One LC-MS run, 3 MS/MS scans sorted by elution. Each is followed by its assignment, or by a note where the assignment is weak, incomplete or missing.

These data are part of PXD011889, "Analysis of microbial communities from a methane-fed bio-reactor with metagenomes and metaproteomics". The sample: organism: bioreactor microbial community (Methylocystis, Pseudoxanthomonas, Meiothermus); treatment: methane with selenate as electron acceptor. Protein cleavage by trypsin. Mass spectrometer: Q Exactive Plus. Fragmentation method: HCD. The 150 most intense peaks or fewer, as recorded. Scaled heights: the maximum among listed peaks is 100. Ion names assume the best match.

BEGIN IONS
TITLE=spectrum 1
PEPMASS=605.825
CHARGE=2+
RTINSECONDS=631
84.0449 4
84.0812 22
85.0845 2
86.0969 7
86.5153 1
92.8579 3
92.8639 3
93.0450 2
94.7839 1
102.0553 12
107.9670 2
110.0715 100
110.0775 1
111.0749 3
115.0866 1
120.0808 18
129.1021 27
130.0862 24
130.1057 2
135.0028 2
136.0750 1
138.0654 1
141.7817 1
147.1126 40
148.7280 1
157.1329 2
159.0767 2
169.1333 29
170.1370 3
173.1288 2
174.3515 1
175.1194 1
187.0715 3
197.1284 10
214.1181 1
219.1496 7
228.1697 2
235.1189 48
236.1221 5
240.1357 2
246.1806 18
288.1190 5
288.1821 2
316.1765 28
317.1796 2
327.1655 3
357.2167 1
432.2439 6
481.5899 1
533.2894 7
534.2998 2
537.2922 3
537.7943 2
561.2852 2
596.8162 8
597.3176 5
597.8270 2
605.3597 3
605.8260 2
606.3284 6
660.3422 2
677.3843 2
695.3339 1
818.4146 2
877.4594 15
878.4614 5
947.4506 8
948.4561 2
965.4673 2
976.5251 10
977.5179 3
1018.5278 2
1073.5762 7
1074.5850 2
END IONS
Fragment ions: none
Candidate: not identified

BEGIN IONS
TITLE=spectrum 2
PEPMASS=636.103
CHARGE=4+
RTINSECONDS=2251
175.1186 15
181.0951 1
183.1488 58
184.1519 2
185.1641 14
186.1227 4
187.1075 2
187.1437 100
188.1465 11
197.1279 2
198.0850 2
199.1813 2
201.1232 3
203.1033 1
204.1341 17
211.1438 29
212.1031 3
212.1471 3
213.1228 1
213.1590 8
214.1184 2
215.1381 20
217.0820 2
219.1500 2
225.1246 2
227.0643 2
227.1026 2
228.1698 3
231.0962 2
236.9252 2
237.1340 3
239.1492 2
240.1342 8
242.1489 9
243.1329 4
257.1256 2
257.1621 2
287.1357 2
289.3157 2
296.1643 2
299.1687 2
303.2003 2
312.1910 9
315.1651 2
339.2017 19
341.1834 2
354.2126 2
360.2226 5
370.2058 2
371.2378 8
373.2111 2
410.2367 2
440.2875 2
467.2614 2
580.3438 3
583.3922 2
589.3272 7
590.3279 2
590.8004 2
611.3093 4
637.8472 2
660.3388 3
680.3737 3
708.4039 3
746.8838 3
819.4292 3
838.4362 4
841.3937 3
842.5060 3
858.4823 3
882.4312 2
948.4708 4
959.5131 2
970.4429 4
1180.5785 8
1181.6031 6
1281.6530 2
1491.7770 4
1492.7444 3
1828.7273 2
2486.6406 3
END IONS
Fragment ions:
m/z 204.1341: y2
m/z 303.2003: y3
m/z 360.2226: y4
m/z 589.3272: y7
m/z 841.3937: y9
m/z 970.4429: y10
m/z 1180.5785: y12
m/z 590.8004: y12^2+
m/z 1491.7770: y15
m/z 959.5131: y19^2+
m/z 215.1381: b2
m/z 312.1910: b3
m/z 186.1227: y2-H2O
m/z 187.1075: y2-NH3
m/z 197.1279: b2-H2O
m/z 187.1437: a2
m/z 214.1184: int GVG
m/z 242.1489: int AGL
m/z 257.1256: int QAG
m/z 287.1357: int GTAG
m/z 299.1687: int GLQ
m/z 339.2017: int PLQ
m/z 354.2126: int QKP
m/z 370.2058: int LQAG
m/z 410.2367: int PLQA
m/z 440.2875: int KPLT
m/z 467.2614: int PLQAG
m/z 580.3438: int PLQAGL
m/z 188.1465: a2 isotope
m/z 590.3279: y7 isotope
Candidate: TIPLQAGLQKPLTPIETEGTAGVGK with a sodium ion in place of a proton (+21.982 Da) (unlocalised)
P(correct): 90%

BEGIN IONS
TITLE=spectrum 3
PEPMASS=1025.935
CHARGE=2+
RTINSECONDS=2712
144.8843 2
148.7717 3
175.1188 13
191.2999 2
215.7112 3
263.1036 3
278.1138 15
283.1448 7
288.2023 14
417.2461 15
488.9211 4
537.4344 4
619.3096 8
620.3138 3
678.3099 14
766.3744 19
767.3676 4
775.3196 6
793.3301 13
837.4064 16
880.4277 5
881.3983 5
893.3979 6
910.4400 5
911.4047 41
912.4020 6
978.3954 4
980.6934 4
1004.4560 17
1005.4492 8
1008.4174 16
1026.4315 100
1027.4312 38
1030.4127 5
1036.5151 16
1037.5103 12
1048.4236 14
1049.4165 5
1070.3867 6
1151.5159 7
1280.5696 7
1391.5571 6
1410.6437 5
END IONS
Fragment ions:
m/z 175.1188: y1
m/z 288.2023: y2
m/z 417.2461: y3
m/z 619.3096: y5
m/z 766.3744: y6
m/z 837.4064: y7
m/z 1036.5151: y9
m/z 1151.5159: y10
m/z 1280.5696: y11
m/z 278.1138: b3
m/z 620.3138: y5 isotope
m/z 1037.5103: y9 isotope
Candidate: GGYFDTEEDAQAFSDELR via the M+1 peak
P(correct): 99%